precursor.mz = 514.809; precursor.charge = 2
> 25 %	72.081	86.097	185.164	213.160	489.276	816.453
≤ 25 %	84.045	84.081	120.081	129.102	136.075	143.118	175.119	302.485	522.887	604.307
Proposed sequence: VLVIDSLGGR (0.90)
PTMs: none | Elemental formula: C45H81N13O14 | Calculated monoisotopic mass: 1027.6026 Da | Explained intensity: 81% | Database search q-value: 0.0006 | Order not fixed by the main ion series: V1-L2, V3-I4, S6-G9
Labelled peaks:
imm V	72.081
imm L/I	86.097
y1+	175.119
a2+	185.164
b2+	213.160
y5+	489.276
y6+	604.307
y8+	816.453

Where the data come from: Source species: Microbacterium sp. LEw-1055. Proteins separated by SDS-PAGE, bands sliced and digested with trypsin; peptides analysed by nanoLC-MS/MS on a Q Exactive HF with a 180-min gradient. The sample: strain: Viu22. Digestion protease: trypsin. The instrument was Q Exactive HF.